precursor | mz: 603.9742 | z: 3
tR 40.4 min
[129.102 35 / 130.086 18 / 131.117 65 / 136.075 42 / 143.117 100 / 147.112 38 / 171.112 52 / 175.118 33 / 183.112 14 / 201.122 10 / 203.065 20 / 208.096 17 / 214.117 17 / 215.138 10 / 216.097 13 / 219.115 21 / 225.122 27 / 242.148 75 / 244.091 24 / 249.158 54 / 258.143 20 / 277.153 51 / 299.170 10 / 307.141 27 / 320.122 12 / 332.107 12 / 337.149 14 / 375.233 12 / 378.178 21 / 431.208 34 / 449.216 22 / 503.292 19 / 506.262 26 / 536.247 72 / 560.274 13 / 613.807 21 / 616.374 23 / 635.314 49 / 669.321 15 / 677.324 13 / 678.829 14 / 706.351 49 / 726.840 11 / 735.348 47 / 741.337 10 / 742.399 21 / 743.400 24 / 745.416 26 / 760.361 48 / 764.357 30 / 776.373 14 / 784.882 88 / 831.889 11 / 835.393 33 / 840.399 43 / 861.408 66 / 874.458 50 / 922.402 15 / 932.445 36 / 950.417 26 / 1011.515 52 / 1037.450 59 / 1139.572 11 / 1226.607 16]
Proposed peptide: LQVNESQHEELQTVR
Reliability: 0.99
Precursor mass error: -0.5 ppm
Matched intensity: 31%
Bond coverage: 11 of 14
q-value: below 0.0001
From protein: Atlastin 3 (ATL3, A0A671UMT4)
Precursor neutral mass: 1808.901 Da
Labelled peaks: {"175.118": "y1+", "225.122": "b2-NH3+", "242.148": "b2+", "375.233": "y3+", "503.292": "y4+", "506.262": "y8++", "613.807": "y10++", "616.374": "y5+", "669.321": "y11-H2O++", "726.840": "y12-NH3++", "735.348": "y12++", "745.416": "y6+", "776.373": "y13-NH3++", "784.882": "y13++", "840.399": "y14-NH3++", "874.458": "y7+", "1011.515": "y8+", "1139.572": "y9+", "1226.607": "y10+"}
Likely also present: GLSDEAVSAAC[Carbamidomethyl]K (2+), giving y1+ 147.112, b2+ 171.112, b3+ 258.143, y2+ 307.141, y3+ 378.178, y4+ 449.216, y5+ 536.247, y6+ 635.314, y7+ 706.351, y8+ 835.393, y9+ 950.417, y10+ 1037.450

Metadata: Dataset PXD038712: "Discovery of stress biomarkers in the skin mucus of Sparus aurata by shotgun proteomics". The sample was sourced from Sparus aurata. Recorded for this sample: material: skin mucus; treatment: repeated net-handling. Proteins were cut into peptides with trypsin. The experiment used Q Exactive as its mass spectrometer.